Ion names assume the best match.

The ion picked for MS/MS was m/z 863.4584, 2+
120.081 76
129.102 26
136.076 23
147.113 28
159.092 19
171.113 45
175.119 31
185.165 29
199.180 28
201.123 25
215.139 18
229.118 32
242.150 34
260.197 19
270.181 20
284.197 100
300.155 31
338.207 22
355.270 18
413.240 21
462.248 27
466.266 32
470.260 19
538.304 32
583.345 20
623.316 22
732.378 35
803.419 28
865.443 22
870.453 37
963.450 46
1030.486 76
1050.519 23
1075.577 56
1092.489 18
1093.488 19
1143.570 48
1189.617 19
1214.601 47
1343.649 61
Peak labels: 147.113 y(1) +K, 260.197 y(2) +L, 538.304 y(4) +FM, 870.453 y(7) +GFQ, 1030.486 y(8) +C(cam), 1143.570 y(9) +L, 1214.601 y(10) +A, 1343.649 y(11) +E, 171.113 b(2) +IG, 284.197 b(3) +L, 583.345 b(6) +VEA, 129.102 y(1)-H2O, 201.123 int VE-CO, 229.118 int VE, 270.181 int GLV, 300.155 int VEA, 413.240 int LVEA, 120.081 immonium F
Matches:
#1 IGLVEALC(cam)GFQFMLK, probability 99%
Modified residues: carbamidomethylation on C8
Calculated mass: 1724.8994 Da
Mass error: +1.7 ppm
Backbone bonds with an ion: 10 of 14
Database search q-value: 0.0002
Protein match: DnaJ homolog subfamily A member 2 (dnaja2a, A0A8C4F5Q2)
Protein positions: 286-300
Organism: Dicentrarchus labrax
Neutral mass: 1724.902 Da
Order taken from the database: I1-G2, G9-Q11, F12-M13

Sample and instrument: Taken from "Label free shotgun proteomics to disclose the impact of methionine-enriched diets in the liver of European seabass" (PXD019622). Material from Dicentrarchus labrax was analysed. The sample: material: liver; time: 85 days of feeding. Enzymatic digestion was performed using trypsin. The experiment used Q Exactive as its mass spectrometer.